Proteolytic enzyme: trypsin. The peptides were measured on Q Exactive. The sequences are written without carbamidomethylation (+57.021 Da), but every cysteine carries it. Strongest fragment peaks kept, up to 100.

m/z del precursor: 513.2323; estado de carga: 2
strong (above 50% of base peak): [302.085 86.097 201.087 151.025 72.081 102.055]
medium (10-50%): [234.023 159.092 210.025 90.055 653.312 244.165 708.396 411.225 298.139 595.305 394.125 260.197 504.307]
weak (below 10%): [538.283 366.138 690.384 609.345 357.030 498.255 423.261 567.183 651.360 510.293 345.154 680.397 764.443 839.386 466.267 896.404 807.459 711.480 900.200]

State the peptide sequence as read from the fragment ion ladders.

Taking the precursor at m/z 513.2323 with its charge of 2+, we get a neutral mass of 1024.450 Da.

For the y series, read from the C-terminus and start from water plus a proton (19.018):
y2 260.197: +241.179 = possibly K + L/I
y3 423.261: +163.064 = Y
y4 538.283: +115.022 = D
y5 653.312: +115.029 = D
y6 839.386: +186.074 = W
y7 896.404: +57.018 = G
Remaining mass between the last y ion and MH+: 129.05 = perhaps E

These steps get as far as [129.05 Da]GWDDY[241.179 Da], leaving the gaps open.

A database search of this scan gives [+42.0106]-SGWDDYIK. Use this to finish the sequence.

The gap of 129.05 is [+42.0106]-S, calculated 129.043.
The gap of 241.179 is IK, calculated 241.179.
The peptide's calculated mass is 1024.450 Da.

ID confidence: 0.99
Ions assigned: y2 +IK (260.20); y3 +Y (423.26); y4 +D (538.28); y5 +D (653.31); y6 +W (839.39); y7 +G (896.40); a1 (102.06); a3 (345.15); int. DDY (394.13); L/I immonium (86.10); W immonium (159.09)